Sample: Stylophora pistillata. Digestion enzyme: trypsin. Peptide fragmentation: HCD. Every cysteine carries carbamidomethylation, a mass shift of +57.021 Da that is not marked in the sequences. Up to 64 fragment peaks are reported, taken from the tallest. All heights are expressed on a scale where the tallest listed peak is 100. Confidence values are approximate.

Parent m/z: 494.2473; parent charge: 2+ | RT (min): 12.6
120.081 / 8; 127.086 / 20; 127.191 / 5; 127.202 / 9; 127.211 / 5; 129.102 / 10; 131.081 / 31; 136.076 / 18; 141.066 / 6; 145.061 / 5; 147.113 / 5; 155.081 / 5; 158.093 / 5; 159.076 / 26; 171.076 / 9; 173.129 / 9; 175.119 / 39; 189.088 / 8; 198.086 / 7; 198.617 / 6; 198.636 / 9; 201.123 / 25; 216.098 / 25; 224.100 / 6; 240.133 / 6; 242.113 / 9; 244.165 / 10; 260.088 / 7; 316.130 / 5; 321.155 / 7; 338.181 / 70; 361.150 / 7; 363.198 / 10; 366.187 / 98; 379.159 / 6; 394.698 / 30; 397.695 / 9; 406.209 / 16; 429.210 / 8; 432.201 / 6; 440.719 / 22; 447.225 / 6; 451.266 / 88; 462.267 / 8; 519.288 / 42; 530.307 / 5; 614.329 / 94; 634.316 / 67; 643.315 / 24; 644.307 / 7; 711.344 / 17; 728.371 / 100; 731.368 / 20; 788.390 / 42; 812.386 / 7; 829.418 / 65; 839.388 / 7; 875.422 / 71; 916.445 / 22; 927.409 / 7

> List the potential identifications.
ASTNYIYR
Estimated confidence: very high

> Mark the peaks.
728.371 (y5+), 614.329 (y4+), 451.266 (y3+), 338.181 (y2+), 829.418 (y6+), 175.119 (y1+), 131.081 (a2+), 159.076 (b2+), 216.098 (int. TN), 916.445 (y7+), 136.076 (imm Y), 711.344 (y5-NH3+), 406.209 (y6-H2O++), 171.076 (int. ST-H2O), 242.113 (b3-H2O+), 189.088 (int. ST), 198.086 (int. TN-H2O), 361.150 (int. TNY-H2O), 321.155 (y2-NH3+), 812.386 (y6-NH3+), 141.066 (b2-H2O+), 379.159 (int. TNY), 158.093 (y1-NH3+)

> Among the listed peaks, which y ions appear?
y1, y2, y3, y4, y5, y6 and y7.

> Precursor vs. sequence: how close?
The error is -2.1 ppm relative to the theoretical m/z of 494.2483.

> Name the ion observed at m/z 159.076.
Assignment for m/z 159.076: b2+, i.e. the first 2 residues (AS), charge 1+.

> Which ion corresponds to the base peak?
m/z 728.371 is assigned as y5+, that is, the last 5 residues (NYIYR), charge 1+.